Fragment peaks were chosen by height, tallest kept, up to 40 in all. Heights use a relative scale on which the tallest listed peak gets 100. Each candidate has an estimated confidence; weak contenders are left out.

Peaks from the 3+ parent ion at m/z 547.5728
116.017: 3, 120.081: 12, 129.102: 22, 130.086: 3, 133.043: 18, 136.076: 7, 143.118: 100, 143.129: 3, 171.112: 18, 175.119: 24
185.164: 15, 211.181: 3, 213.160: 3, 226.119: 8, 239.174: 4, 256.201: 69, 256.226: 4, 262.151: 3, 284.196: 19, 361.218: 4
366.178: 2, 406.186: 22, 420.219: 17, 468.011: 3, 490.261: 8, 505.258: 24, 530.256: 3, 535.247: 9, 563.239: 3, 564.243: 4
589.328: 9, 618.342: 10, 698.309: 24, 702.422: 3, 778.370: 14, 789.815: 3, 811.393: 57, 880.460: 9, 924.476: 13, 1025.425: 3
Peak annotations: 175.119 y1, 406.186 y3, 505.258 y4, 618.342 y5, 778.370 y6, 1025.425 y8, 171.112 b2, 284.196 b3, 143.118 a2, 256.201 a3, 185.164 int(VL-CO), 213.160 int(VL), 133.043 imm. C(cam)
Putative IDs:
1) AVLDGC(cam)SC(cam)C(cam)LVC(cam)AR 99%
Molecular formula: C63H109N21O22S4 | Calculated monoisotopic mass: 1639.6939 Da | Precursor mass error: +1.6 ppm | Share of listed intensity explained: 58% | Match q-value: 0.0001 | Organism: Homo sapiens | Measured neutral mass: 1639.697 Da

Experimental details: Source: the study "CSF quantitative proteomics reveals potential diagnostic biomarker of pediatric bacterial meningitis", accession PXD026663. Material from Homo sapiens was analysed. Protein digestion was performed with trypsin. Tandem mass spectra were obtained on Q Exactive. The software merged each recognised isotope cluster into one peak at charge 1.